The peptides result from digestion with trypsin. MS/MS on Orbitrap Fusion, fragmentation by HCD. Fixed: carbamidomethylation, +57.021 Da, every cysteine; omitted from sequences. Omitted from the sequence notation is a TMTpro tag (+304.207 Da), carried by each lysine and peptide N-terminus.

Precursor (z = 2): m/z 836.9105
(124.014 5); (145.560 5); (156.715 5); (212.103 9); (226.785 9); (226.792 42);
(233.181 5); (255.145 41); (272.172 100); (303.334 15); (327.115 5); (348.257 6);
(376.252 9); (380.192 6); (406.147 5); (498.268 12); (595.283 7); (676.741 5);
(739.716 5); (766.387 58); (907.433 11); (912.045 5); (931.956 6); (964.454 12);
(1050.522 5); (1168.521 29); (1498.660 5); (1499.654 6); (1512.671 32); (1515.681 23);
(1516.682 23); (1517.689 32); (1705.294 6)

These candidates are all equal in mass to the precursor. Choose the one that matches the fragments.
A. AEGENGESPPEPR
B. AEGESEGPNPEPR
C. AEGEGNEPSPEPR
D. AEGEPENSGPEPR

B

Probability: 99%
Assigned peaks:
m/z 272.172: y(2) +PR
m/z 498.268: y(4) +PE
m/z 766.387: y(7) +GPN
m/z 1168.521: y(11)
m/z 376.252: b(1) +A
m/z 907.433: b(6)
m/z 964.454: b(7) +G
m/z 255.145: y(2)-NH3
m/z 595.283: y(5)-NH3
m/z 348.257: a(1)
m/z 212.103: PN internal